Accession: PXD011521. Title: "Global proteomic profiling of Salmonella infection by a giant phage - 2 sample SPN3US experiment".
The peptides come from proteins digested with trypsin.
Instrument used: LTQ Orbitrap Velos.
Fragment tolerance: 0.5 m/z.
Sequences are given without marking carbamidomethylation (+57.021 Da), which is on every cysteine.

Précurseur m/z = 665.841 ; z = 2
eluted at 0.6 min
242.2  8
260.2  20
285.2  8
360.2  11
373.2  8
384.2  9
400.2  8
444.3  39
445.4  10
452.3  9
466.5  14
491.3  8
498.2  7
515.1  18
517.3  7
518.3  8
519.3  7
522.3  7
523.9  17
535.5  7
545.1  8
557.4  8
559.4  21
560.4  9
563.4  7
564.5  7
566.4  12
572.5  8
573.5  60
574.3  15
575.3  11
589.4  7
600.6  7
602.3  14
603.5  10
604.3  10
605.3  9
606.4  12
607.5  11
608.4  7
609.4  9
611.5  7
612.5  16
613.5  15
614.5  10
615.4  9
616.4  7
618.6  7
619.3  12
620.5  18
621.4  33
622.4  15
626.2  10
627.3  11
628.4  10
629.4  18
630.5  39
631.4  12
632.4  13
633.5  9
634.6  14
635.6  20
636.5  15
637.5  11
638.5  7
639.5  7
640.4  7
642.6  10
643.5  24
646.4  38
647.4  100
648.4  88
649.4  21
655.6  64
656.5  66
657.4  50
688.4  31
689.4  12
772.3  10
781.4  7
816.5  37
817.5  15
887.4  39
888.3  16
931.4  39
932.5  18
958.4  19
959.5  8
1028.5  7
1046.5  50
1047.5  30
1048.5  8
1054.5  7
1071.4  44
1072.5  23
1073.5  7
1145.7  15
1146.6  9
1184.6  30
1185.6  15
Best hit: ANVDDKEDAILK
Posterior probability: 0.99
PTMs: none; Elemental formula: C56H95N15O22; Monoisotopic mass: 1329.6776 Da; Matched intensity: 45%; Backbone bonds with an ion: 11 of 11; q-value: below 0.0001; Precursor neutral mass: 1329.667 Da
Marked peaks: 242.2 = y2-18 | 260.2 = y2 | 285.2 = b3 | 373.2 = y3 | 400.2 = b4 | 444.3 = y4 | 445.4 = y4 M+1 | 466.5 = y8(2+) | 498.2 = b5-17 | 523.9 = y9(2+) | 559.4 = y5 | 560.4 = y5 M+1 | 573.5 = y10(2+) | 626.2 = b6-17 | 630.5 = y11(2+) | 656.5 = parent-18(2+) | 688.4 = y6 | 689.4 = y6 M+1 | 772.3 = b7 | 816.5 = y7 | 817.5 = y7 M+1 | 887.4 = b8 | 888.3 = b8 M+1 | 931.4 = y8 | 932.5 = y8 M+1 | 958.4 = b9 | 959.5 = b9 M+1 | 1028.5 = y9-18 | 1046.5 = y9 | 1047.5 = y9 M+1 | 1054.5 = b10-17 | 1071.4 = b10 | 1072.5 = b10 M+1 | 1145.7 = y10 | 1146.6 = y10 M+1 | 1184.6 = b11 | 1185.6 = b11 M+1